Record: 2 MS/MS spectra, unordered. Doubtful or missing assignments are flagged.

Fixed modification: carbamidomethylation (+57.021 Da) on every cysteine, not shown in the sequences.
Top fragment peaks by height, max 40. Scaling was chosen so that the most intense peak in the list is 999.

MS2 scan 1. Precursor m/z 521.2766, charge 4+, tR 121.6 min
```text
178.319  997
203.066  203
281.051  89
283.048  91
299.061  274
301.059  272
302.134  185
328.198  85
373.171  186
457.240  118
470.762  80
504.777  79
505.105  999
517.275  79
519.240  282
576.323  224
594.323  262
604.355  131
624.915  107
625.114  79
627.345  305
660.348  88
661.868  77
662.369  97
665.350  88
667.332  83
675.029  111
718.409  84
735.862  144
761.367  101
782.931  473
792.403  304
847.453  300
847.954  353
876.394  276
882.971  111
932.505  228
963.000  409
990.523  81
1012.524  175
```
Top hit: SDVAEELDRLSTHILEVR, medium, 75%; alternatively SDVAEELDRLSTHIIEVR, very low, 25%
Measured neutral mass: 2081.077 Da
Annotation (best match): 782.931 is z_13++ | 963.000 is c_17++ | 847.954 is z_14++ iso1 | 627.345 is y_16+++ | 792.403 is c_14++ | 847.453 is z_14++ | 519.240 is c_5+ | 876.394 is c_8+ | 594.323 is y_15+++ | 932.505 is z_16++ | 203.066 is b_2+ | 373.171 is b_4+ | 302.134 is b_3+ | 735.862 is c_13++ | 604.355 is z_10++ | 882.971 is z_15++ | 761.367 is c_7+ | 662.369 is z_11++ iso1 | 660.348 is z_17+++ | 718.409 is z_12++ | 667.332 is c_12++ | 470.762 is y_16++++ | 661.868 is z_11++

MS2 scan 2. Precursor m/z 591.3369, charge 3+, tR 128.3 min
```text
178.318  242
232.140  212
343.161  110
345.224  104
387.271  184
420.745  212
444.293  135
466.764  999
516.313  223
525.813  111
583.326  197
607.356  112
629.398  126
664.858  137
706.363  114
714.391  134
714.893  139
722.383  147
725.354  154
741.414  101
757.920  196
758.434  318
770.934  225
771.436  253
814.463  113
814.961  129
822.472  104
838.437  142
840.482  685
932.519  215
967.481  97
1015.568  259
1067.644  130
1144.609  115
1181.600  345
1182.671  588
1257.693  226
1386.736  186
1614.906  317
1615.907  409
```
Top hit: AGIKELEVPLDYVLGR, low, 50%; alternatively AGLKELEVPLDYVLGR, low, 50%
Measured neutral mass: 1770.989 Da
Annotation (best match): 466.764 is y_8++ | 840.482 is b_8+ | 1182.671 is c_11+ | 1615.907 is c_15+ iso1 | 758.434 is c_7+ | 1614.906 is c_15+ | 1015.568 is z_9+ | 771.436 is b_14++ iso1 | 1257.693 is z_11+ | 770.934 is b_14++ | 516.313 is c_5+ | 932.519 is y_8+ | 420.745 is b_8++ | 232.140 is y_2+ | 583.326 is b_11++ | 757.920 is z_13++ | 1386.736 is z_12+ | 387.271 is c_4+ | 722.383 is y_6+ | 714.893 is b_13++ iso1 | 664.858 is b_12++ | 444.293 is y_4+ | 714.391 is b_13++ | 1067.644 is c_10+ | 814.961 is z_14++ iso1 | 629.398 is c_6+ | 1144.609 is z_10+ | 706.363 is z_6+ | 814.463 is z_14++ | 607.356 is y_5+ | 525.813 is b_10++ | 345.224 is y_3+ | 822.472 is y_14++ | 741.414 is b_7+

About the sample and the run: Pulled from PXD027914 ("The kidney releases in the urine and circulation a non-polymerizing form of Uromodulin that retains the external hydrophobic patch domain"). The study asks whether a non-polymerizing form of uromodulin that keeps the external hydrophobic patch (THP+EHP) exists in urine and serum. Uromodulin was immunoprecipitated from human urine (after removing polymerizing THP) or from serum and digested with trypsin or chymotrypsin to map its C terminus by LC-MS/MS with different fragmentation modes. Recorded for this sample: organism: Homo sapiens; method: Orbitrap Fusion Lumos, trypsin digest, EThcD. Protease used: trypsin. Spectra were acquired by EThcD fragmentation.